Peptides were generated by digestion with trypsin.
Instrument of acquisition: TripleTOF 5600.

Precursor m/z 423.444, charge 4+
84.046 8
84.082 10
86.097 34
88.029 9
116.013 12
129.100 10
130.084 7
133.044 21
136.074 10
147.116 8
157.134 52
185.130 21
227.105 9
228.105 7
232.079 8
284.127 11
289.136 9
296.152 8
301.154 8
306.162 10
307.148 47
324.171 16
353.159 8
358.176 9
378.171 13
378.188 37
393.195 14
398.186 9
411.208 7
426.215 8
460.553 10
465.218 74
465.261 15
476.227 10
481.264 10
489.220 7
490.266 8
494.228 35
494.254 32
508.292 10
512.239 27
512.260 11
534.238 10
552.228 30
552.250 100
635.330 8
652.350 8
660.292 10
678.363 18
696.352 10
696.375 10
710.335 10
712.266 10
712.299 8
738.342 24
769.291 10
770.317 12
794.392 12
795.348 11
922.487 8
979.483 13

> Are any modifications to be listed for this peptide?
Yes. The peptide carries the following: carbamidomethylation on C11 and carbamidomethylation on C15.

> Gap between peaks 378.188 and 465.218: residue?
Between the peaks lies a gap of 87.030, matching serine (S), for which the residue mass is 87.032.

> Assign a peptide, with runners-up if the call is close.
1) AISVHSTPEGC[Carbamidomethyl]SSAC[Carbamidomethyl]K - 0.99

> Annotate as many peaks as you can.
84.046 immonium E-H2O
84.082 immonium K-NH3
86.097 immonium L/I
130.084 y1-NH3
133.044 immonium C(cam)
147.116 y1
157.134 a2
185.130 b2
227.105 int. PE
232.079 int. AC[Carbamidomethyl]
284.127 int. PEG
289.136 y2-H2O
307.148 y2
324.171 int. SVH
378.188 y3
465.218 y4
508.292 b5
534.238 y5-H2O
552.250 y5
678.363 b7-H2O
696.375 b7
712.266 y6
769.291 y7
922.487 b9
979.483 b10

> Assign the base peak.
Ion: y5. m/z: 552.250. Corresponds to the last 5 residues (SSACK), charge 1+.

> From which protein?
Insulin-like growth factor 2 mRNA-binding protein 1 (IGF2BP1, Q9NZI8), residues 243 to 258.

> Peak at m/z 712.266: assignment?
For m/z 712.266, the assignment is y6: the last 6 residues (CSSACK), charge 1+.

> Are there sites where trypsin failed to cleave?
Count: 0.